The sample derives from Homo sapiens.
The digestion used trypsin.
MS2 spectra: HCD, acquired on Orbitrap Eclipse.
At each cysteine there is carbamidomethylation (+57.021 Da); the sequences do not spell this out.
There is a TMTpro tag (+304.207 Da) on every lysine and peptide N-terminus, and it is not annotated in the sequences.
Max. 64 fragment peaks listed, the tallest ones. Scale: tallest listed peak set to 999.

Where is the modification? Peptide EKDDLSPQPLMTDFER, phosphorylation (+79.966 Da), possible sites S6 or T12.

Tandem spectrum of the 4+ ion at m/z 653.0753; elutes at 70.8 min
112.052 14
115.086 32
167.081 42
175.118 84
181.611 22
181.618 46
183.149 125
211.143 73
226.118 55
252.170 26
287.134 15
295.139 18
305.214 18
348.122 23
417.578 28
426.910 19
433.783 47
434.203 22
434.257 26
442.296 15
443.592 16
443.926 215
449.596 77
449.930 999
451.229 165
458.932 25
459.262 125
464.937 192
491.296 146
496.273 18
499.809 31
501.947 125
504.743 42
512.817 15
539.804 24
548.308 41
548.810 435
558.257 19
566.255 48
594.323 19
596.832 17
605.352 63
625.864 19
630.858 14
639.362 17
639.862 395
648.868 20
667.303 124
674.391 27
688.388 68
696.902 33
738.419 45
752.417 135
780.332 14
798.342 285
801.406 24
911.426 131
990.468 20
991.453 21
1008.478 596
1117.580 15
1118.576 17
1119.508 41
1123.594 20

S6, not T12, is consistent with y(6) at 798.342, y(7) at 911.426 and y(8) at 1008.478. The modification sits at S6, so the peptide is EKDDLS[Phospho]PQPLMTDFER.

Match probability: 99%
Fragment assignments: y(1) at 175.118; internal PL-CO at 183.149; internal PL at 211.143; y(3)++ at 226.118; y(2)-NH3 at 287.134; cleaved tag at 305.214; internal MTD at 348.122; b(2)++ at 433.783; y(3)-NH3 at 434.203; b(1) at 434.257; y(3) at 451.229; b(3)++ at 491.296; y(8)++ at 504.743; b(4)-H2O++ at 539.804; b(4)++ at 548.810; internal PLMTD at 558.257; y(4) at 566.255; b(5)-NH3++ at 596.832; b(5)++ at 605.352; b(6)-H3PO4++ at 639.862; y(5) at 667.303; b(7)-H3PO4++ at 688.388; b(8)-H3PO4++ at 752.417; y(6)-H2O at 780.332; y(6) at 798.342; b(8)++ at 801.406; y(7) at 911.426; y(8)-H2O at 990.468; y(8)-NH3 at 991.453; y(8) at 1008.478; y(9)-NH3 at 1119.508